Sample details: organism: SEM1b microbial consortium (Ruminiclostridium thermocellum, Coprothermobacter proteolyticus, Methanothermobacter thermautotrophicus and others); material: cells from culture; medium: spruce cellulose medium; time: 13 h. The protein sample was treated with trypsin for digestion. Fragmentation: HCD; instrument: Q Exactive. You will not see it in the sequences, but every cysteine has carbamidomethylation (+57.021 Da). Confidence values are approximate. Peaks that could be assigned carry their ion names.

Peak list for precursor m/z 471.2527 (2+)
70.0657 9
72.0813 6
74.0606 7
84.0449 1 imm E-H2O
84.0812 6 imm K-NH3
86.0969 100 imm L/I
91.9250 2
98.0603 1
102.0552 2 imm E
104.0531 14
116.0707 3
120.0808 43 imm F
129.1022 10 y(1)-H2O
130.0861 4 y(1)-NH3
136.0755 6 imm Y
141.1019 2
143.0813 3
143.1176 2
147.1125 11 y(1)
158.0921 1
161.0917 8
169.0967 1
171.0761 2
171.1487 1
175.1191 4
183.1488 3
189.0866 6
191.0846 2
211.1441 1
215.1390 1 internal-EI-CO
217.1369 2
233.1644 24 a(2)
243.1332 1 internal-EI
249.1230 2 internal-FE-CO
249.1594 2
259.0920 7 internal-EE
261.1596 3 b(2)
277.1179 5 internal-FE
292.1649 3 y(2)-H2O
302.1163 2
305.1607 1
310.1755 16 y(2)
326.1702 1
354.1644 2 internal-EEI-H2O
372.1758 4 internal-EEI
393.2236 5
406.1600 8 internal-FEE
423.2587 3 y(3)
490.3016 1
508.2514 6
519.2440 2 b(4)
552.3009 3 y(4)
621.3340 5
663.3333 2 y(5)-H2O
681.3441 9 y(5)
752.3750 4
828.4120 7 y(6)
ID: LFEEIYK
How sure: firm, 99%
Formula: C46H68N8O13
Mass error: +0.3 ppm
Explained intensity: 72%
Cleavages seen: 6 of 6
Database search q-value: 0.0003
Protein: Cys/Met metabolism pyridoxal-phosphate-dependent protein (Cthe_2799, A3DJ69)
Location: 113-119
Observed mass: 940.491 Da